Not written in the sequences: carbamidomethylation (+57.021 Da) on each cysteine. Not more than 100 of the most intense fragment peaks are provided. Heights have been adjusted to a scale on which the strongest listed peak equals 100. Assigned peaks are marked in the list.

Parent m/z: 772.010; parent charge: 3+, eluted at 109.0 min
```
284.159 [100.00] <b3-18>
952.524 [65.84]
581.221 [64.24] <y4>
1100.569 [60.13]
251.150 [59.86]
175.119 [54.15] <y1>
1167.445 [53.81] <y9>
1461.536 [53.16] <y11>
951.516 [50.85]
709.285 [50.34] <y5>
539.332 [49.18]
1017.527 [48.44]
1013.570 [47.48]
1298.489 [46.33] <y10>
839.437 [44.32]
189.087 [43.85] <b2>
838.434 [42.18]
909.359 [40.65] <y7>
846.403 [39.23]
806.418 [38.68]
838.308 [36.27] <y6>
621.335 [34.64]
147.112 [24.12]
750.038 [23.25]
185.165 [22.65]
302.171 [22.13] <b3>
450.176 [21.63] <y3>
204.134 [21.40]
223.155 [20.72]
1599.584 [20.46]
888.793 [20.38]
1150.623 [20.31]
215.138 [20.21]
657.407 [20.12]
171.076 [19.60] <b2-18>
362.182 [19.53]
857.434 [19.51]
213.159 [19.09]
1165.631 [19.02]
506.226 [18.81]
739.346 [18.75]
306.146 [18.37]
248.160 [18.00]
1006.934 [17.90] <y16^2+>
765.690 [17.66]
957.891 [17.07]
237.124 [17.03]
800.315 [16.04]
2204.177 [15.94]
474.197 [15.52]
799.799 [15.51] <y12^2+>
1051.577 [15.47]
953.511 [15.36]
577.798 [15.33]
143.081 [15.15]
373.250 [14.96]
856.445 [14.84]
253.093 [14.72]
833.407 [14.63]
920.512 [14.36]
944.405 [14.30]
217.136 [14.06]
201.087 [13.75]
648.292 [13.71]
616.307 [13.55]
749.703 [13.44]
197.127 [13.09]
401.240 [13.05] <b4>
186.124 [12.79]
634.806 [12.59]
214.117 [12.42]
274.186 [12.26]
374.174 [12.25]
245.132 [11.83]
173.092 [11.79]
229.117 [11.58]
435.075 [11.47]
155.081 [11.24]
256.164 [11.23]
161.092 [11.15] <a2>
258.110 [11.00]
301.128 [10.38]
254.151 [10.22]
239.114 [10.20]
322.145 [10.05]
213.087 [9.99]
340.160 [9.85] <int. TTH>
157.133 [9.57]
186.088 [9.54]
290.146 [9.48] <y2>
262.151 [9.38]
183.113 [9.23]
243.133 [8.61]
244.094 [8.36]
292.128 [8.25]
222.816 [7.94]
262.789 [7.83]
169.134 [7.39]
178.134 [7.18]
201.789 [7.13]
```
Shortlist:
1) STLVLTTHYMEEAEQMCDR, 0.99
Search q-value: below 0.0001; Neutral mass: 2313.008 Da

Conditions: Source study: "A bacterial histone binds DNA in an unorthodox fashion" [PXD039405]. Protease: trypsin. The method of fragmentation was HCD.